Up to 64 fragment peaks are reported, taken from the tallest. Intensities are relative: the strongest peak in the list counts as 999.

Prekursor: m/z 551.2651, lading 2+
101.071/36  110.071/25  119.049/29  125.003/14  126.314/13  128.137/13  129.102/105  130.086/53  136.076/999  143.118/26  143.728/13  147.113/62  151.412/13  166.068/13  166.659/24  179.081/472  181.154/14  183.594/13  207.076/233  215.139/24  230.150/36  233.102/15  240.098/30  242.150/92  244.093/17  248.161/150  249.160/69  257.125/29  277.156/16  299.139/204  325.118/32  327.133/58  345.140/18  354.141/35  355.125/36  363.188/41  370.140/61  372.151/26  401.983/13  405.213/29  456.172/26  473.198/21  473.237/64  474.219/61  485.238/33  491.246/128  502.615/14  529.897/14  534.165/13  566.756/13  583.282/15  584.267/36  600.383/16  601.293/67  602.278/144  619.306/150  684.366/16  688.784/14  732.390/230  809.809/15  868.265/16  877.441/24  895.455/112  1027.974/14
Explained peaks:
101.071 → immonium Q
129.102 → y1-H2O
130.086 → y1-NH3
136.076 → immonium Y
147.113 → y1
179.081 → a1
207.076 → b1
230.150 → y2-H2O
242.150 → int(IQ)
244.093 → int(QD)
248.161 → y2
249.160 → int(YI-CO)
257.125 → int(QQ)
277.156 → int(YI)
345.140 → int(QDT)
363.188 → y3
370.140 → b2
372.151 → int(QQD)
405.213 → int(YIQ)
473.198 → int(QQDT)
473.237 → y4-H2O
474.219 → y4-NH3
485.238 → int(IQQD)
491.246 → y4
601.293 → y5-H2O
602.278 → y5-NH3
619.306 → y5
732.390 → y6
877.441 → y7-H2O
895.455 → y7
Top candidate: [+43.0058]-YYIQQDTK
Assignment confidence: 99%
Mods: carbamylation on the N-terminus
Formula: C49H72N12O17
Error: +1.6 ppm
Intensity explained: 80%
Backbone bonds with an ion: 7 of 7

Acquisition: The biological source of the sample is Homo sapiens. The fragments were produced by HCD.